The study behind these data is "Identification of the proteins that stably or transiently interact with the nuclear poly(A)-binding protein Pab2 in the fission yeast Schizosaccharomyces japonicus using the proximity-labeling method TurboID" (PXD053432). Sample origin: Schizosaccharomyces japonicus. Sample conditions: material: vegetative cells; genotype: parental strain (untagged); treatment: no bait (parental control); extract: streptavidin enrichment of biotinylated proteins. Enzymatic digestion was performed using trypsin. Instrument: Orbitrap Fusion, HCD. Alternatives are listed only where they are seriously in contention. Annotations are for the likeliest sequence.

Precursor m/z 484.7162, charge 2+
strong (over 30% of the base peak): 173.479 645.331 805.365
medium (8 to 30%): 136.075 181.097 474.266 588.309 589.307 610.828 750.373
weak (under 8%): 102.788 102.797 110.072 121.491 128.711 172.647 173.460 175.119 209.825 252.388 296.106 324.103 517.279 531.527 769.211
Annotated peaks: 136.075 imm(Y); 175.119 y1; 296.106 a2; 324.103 b2; 517.279 y4; 588.309 y5; 645.331 y6; 805.365 y7
Interpretation: YC(+57.02)GANLDR
Reliability: almost certain
Mods: carbamidomethylation on C2; Molecular formula: C39H61N13O14S; Intensity explained: 55%; Backbone bonds with an ion: 5 of 7; Source protein: Glutamate synthase [NADH] (glt1, B6K5S8); Protein positions: 409-416; Organism: Schizosaccharomyces japonicus; Measured neutral mass: 967.418 Da